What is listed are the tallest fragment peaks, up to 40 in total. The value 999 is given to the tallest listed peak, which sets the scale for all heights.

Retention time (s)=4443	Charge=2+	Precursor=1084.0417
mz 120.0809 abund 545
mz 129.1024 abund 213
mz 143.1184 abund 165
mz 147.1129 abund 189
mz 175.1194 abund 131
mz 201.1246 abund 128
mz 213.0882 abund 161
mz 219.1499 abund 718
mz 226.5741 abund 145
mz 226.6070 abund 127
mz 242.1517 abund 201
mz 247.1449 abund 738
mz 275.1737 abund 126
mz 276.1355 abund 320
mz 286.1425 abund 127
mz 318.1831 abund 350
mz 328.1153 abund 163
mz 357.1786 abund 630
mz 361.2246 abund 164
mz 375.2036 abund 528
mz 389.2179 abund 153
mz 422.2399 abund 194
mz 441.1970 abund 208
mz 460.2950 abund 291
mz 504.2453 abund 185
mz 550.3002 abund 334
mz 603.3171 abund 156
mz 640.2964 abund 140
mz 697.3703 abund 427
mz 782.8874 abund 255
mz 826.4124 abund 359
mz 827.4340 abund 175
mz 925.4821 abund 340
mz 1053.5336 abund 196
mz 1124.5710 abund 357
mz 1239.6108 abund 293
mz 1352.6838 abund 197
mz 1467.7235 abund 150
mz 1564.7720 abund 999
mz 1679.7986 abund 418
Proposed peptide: VFAGIDPDLDAQVEFGAFQK - near certain, 99%
Chemical formula: C100H147N23O31 | Theoretical neutral mass: 2166.0633 Da | Explained intensity: 89% | Backbone bonds with an ion: 17 of 19 | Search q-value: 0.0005 | Protein's organism: Arabidopsis thaliana | Observed mass: 2166.069 Da | Cleavage: one end was not made by the enzyme
Assigned peaks:
1564.7720,y14
247.1449,b2
219.1499,a2
357.1786,int(QVE)
120.0809,immonium F
375.2036,b4
697.3703,y6
1679.7986,y15
826.4124,y7
1124.5710,y10
318.1831,b3
925.4821,y8
550.3002,y5
276.1355,int(FQ)
1239.6108,y11
782.8874,y14++
129.1024,y1-H2O
441.1970,int(IDPD)
242.1517,int(AGI)
1352.6838,y12
1053.5336,y9
422.2399,y3
147.1129,y1
504.2453,int(QVEF)
328.1153,int(DPD)
213.0882,int(DP)
603.3171,b6
389.2179,int(FAGI)
1467.7235,y13
640.2964,int(PDLDAQ)
286.1425,int(GID)
275.1737,y2

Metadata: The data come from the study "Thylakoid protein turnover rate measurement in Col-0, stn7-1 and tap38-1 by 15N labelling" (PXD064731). The sample was prepared from Arabidopsis thaliana. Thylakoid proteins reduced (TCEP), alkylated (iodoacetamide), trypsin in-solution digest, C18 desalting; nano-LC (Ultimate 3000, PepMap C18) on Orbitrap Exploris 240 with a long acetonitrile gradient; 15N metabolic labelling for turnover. The sample: strain: Col-0; genotype: wild type; treatment: 15N metabolic labelling. Proteolysis: trypsin. Fragmentation by HCD; spectra measured on Orbitrap Exploris 240.